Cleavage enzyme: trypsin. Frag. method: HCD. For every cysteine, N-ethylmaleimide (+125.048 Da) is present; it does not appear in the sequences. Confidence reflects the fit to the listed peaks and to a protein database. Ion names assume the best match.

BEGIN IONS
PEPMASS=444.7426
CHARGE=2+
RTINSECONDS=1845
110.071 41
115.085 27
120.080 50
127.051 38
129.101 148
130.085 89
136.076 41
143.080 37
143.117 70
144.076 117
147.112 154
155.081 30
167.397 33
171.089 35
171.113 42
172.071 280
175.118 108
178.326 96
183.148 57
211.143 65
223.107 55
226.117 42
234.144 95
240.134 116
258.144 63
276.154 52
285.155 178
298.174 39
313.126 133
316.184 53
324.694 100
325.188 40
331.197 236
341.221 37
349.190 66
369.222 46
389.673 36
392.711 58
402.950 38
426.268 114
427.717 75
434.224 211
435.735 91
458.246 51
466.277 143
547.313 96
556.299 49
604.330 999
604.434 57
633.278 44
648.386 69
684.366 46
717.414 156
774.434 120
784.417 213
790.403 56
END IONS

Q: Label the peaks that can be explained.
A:
y1	147.112
y2	276.154
y4	434.224
y5	547.313
y6	604.330
y7	717.414
y8	774.434
b2	172.071
b3	285.155
y1-H2O	129.101
y1-NH3	130.085
y2-H2O	258.144
a2	144.076
precursor-H2O++	435.735
int. GL-CO	143.117
int. GL	171.113

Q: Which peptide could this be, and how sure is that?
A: NGLGLSAEK (confidence 99%)

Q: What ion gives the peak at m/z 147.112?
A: The ion y1 gives the peak at m/z 147.112; it corresponds to the last residue (K), charge 1+.

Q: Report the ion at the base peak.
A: mz=604.330; ion=y6; description=the last 6 residues (GLSAEK), charge 1+